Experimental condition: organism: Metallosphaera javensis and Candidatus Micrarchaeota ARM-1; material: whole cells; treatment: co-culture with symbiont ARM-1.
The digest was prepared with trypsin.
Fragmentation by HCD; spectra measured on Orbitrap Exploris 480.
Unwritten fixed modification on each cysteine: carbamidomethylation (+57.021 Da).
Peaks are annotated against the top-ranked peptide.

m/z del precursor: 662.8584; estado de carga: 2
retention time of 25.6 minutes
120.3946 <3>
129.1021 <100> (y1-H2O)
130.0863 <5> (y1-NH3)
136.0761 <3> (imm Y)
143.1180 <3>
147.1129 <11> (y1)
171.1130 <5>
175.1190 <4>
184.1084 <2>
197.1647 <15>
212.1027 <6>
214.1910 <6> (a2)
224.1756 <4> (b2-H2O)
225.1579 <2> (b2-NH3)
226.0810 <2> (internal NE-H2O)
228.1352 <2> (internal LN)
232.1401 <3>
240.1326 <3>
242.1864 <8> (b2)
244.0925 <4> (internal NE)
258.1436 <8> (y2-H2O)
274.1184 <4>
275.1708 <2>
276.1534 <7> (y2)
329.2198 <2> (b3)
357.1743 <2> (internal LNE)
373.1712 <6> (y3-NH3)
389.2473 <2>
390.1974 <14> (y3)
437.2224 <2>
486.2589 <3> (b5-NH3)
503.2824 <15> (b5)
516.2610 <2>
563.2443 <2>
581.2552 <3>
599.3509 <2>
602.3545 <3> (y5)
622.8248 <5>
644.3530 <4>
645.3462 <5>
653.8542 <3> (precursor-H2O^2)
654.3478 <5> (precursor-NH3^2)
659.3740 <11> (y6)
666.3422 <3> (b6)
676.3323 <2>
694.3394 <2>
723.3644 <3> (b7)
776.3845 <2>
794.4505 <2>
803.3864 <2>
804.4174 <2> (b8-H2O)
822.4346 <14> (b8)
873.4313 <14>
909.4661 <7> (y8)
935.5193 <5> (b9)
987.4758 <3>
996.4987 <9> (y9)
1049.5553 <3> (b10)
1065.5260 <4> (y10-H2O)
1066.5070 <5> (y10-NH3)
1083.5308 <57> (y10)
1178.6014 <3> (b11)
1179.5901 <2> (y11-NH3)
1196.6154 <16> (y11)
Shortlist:
1. KISSSYGVLNEK	very high
Modifications: none
Formula: C58H97N15O20
Theoretical neutral mass: 1323.7034 Da
Precursor mass error: -0.9 ppm
Backbone bonds with an ion: 11 of 11
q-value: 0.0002
Order not fixed by the main ion series: none